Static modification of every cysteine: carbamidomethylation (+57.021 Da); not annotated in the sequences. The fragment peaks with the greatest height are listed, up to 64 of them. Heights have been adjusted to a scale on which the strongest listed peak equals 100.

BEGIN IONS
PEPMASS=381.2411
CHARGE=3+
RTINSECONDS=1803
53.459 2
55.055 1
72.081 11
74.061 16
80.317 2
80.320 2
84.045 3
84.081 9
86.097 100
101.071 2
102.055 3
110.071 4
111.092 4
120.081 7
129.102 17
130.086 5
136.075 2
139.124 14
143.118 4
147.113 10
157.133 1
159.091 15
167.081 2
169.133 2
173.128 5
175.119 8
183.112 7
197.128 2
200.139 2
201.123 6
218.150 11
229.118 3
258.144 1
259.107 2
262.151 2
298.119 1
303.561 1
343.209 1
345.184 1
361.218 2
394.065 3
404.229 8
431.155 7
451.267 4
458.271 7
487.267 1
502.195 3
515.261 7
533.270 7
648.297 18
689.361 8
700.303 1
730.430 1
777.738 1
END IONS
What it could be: {"AVKIPFKNPK": 0.60}
Measured neutral mass: 1140.701 Da
Assignments:
imm(V)	72.08
y1++	74.06
imm(K-NH3)	84.08
imm(L/I)	86.10
imm(F)	120.08
y1-H2O	129.10
y1-NH3	130.09
a2	143.12
y1	147.11
internal PFKN	487.27
y6	730.43

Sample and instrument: The sample was taken from Schistosoma mansoni. Recorded for this sample: material: esophageal fragment of adult worm; time: adult, 45 days after mouse infection. enzyme=trypsin. Data acquired on Q Exactive HF.